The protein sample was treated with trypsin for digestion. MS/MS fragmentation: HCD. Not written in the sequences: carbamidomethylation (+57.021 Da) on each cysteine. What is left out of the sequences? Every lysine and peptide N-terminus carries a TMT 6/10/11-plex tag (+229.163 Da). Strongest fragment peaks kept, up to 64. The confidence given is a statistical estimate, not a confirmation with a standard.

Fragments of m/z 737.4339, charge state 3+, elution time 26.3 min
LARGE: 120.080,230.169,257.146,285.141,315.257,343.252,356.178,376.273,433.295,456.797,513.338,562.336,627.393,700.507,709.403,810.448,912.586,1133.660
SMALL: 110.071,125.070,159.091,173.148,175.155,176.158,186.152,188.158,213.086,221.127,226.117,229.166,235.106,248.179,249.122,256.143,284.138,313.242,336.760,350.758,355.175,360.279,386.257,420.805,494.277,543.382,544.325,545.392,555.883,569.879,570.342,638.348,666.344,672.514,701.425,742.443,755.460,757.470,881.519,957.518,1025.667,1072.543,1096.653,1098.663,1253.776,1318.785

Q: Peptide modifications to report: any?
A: The answer is no.

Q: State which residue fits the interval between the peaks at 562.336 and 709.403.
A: The gap equals 147.067 and corresponds to phenylalanine (F), which has a residue mass of 147.068.

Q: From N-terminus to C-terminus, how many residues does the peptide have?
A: Number of residues: 13.

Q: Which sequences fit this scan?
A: {"LKPDLLDFTFEGK": "almost certain"}

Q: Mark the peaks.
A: Imm-F (120.08) | internal PD (213.09) | internal FT-CO (221.13) | intact tag (230.17) | internal FT (249.12) | a1 (315.26) | b1 (343.25) | b2++ (350.76) | y1 (376.27) | y2 (433.30) | b4++ (456.80) | b5++ (513.34) | y3-H2O (544.33) | y3 (562.34) | b6++ (569.88) | internal KPD (570.34) | b7++ (627.39) | a2 (672.51) | b2 (700.51) | y4 (709.40) | b9-H2O++ (742.44) | y5 (810.45) | b4 (912.59) | y6 (957.52) | b5 (1025.67) | y7 (1072.54) | b7 (1253.78)

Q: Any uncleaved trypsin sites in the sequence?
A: Count: 0.

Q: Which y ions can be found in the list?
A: y1, y2, y3, y4, y5, y6 and y7.

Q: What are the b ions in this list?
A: b1, b2, b4, b5, b6 and b7.

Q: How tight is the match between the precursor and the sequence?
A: We calculate m/z 737.4395, so the error is -7.6 ppm.